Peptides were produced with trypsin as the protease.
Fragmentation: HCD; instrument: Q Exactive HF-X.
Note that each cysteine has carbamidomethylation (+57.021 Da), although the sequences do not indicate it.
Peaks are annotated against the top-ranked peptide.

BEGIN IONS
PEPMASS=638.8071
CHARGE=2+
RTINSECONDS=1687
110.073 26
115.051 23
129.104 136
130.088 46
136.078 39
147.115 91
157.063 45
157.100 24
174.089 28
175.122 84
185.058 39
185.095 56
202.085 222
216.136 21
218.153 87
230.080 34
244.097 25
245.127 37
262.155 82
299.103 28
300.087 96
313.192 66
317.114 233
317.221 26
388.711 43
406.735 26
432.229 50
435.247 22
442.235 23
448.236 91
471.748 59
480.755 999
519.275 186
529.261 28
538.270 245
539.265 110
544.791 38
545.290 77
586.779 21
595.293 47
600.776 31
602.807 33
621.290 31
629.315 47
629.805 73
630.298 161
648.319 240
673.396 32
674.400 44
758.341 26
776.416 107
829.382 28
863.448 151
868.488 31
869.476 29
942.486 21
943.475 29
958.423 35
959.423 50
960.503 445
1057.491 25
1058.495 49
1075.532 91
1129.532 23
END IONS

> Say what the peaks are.
480.755 [y8^2+], 960.503 [y8], 538.270 [y9^2+], 648.319 [y5], 317.114 [b3], 202.085 [b2], 519.275 [y4], 630.298 [prec-NH3^2+], 863.448 [y7], 776.416 [y6], 300.087 [b3-NH3], 448.236 [y3], 1075.532 [y9], 175.122 [y1], 262.155 [y2], 629.805 [prec-H2O^2+], 313.192 [PSK internal], 471.748 [y8-H2O^2+], 185.095 [PS internal], 432.229 [y7^2+], 595.293 [y10^2+], 388.711 [y6^2+], 185.058 [b2-NH3], 245.127 [y2-NH3], 230.080 [ND internal], 943.475 [y8-NH3], 299.103 [b3-H2O], 174.089 [a2], 829.382 [b8], 529.261 [y9-H2O^2+], 758.341 [b7], 157.100 [PS-CO internal], 442.235 [PSKE internal], 216.136 [SK internal], 586.779 [y10-NH3^2+], 942.486 [y8-H2O]

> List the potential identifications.
1. SNDPSKEAWSR (prob. 99%)

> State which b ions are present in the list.
b2, b3, b7 and b8.

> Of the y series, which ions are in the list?
y1, y2, y3, y4, y5, y6, y7, y8, y9 and y10.

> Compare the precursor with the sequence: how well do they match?
Error in ppm: +12.0 (calculated m/z 638.7995).

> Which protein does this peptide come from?
LysM domain-containing protein (CKN69_10475, A0A7Z8CXA0, Carnobacterium divergens), residues 6 to 16 (shared; other genes: 1).